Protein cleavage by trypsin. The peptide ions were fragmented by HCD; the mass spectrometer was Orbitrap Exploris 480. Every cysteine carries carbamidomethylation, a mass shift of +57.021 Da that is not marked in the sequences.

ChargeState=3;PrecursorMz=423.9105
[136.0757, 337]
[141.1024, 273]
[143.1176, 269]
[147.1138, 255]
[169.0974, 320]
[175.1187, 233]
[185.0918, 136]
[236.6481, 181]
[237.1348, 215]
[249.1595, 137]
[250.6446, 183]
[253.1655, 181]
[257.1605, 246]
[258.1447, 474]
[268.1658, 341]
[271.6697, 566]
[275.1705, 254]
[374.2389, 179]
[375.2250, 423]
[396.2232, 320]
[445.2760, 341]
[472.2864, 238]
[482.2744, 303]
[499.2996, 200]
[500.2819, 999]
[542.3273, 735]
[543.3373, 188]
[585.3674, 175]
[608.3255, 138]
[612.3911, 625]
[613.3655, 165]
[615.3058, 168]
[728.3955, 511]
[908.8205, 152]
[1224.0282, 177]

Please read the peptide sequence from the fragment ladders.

With a charge of 3+, the precursor at m/z 423.9105 amounts to 1268.710 Da as a neutral molecule.

y series, read from the C-terminus, starting from water plus a proton (19.018):
y1 147.1138: +128.0960 = K
y2 275.1705: +128.0567 = Q
y3 374.2389: +99.0684 = V
y4 445.2760: +71.0371 = A
y5 542.3273: +97.0513 = P
Intact peptide (MH+) less the final y ion: 727.39 = residues left unassigned

b series | from N-terminus | start H+ (1.007):
b 500.2819: +499.2746 = residues left unassigned
b 613.3655: +113.0836 = L/I
b 728.3955: +115.0300 = D

Partial sequence: [gap 499.2746]LDPAVQK. I and L are not distinguished.

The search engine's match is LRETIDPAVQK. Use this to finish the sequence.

The gap of 499.2746 is LRET, calculated 499.275.
Calculated mass 1268.709 Da; observed 1268.710 Da.

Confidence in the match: near certain
Fragment annotation: 147.1138 is y1, 275.1705 is y2, 374.2389 is y3, 445.2760 is y4, 542.3273 is y5, 271.6697 is y5^2, 500.2819 is b4, 250.6446 is b4^2, 613.3655 is b5, 728.3955 is b6, 257.1605 is y2-18, 258.1447 is y2-17, 253.1655 is b2-17, 482.2744 is b4-18, 472.2864 is a4, 585.3674 is a5, 141.1024 is internal-PA-28, 169.0974 is internal-PA, 268.1658 is internal-PAV, 396.2232 is internal-PAVQ